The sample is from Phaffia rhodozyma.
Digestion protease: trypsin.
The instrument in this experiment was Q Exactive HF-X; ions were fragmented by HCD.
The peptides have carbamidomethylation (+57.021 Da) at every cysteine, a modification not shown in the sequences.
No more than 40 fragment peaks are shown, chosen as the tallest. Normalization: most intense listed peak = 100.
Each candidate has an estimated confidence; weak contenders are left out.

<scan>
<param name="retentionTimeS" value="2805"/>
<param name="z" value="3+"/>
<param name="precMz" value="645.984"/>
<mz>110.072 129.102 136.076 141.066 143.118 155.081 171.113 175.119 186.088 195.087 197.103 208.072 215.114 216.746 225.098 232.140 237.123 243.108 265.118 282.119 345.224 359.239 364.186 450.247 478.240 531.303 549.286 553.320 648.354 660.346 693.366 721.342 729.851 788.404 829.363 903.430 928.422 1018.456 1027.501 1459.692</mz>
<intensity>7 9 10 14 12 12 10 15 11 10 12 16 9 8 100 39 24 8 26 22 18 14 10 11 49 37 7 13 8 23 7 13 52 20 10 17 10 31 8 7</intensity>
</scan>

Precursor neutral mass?
From (m/z − 1.00728) × 3 we get 1934.930 Da.

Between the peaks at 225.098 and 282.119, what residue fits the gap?
Spacing 57.021 -> glycine (G), residue mass 57.021.

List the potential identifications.
SHGPVPTK[+114.0429]DDQEWIGR, 99%

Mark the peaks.
- 110.072: imm H
- 143.118: internal IG-CO
- 155.081: internal GP
- 171.113: internal IG
- 175.119: y1
- 195.087: internal HG
- 197.103: a2
- 215.114: y2-NH3
- 225.098: b2
- 232.140: y2
- 282.119: b3
- 345.224: y3
- 450.247: a5
- 478.240: b5
- 531.303: y4
- 660.346: y5
- 721.342: y11-NH3²⁺
- 729.851: y11²⁺
- 788.404: y6
- 903.430: y7
- 1018.456: y8

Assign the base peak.
The annotation at m/z 225.098 is b2, which stands for the first 2 residues (SH), charge 1+.

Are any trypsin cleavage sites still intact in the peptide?
No.

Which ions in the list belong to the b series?
b2, b3 and b5.

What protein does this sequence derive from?
Ubiquitin carboxyl-terminal hydrolase (A0A0F7SNB4), residues 193 to 208.